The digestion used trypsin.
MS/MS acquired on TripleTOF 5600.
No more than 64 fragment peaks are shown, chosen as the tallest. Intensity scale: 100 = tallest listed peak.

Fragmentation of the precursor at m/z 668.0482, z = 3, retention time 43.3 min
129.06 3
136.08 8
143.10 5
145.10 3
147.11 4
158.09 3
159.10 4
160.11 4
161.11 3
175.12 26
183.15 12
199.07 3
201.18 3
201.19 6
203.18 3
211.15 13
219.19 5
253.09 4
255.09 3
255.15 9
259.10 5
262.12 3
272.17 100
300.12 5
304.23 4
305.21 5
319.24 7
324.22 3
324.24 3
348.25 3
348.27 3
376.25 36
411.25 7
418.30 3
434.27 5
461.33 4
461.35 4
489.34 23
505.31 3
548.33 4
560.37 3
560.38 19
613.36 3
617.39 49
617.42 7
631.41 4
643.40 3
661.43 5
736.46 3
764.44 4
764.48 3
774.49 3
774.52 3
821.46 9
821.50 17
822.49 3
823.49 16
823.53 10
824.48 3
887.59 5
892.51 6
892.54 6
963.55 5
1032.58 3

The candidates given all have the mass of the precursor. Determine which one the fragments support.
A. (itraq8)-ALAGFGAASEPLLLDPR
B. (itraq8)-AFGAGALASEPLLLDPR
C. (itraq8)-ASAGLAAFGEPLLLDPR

Choice A ((itraq8)-ALAGFGAASEPLLLDPR). In terms of matched b and y ions, the counts are 11 for A, 7 for B and 5 for C.

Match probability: 99%
What each peak is: int(AG) (129.06) | y1-NH3 (158.09) | y1 (175.12) | y2-NH3 (255.15) | y2 (272.17) | tag ion (305.21) | a1 (348.25) | b1 (376.25) | a2 (461.35) | b2 (489.34) | b3 (560.37) | y5 (613.36) | b4 (617.39) | b6 (821.50) | y7 (823.49) | b7 (892.51) | b8 (963.55) | b9-H2O (1032.58)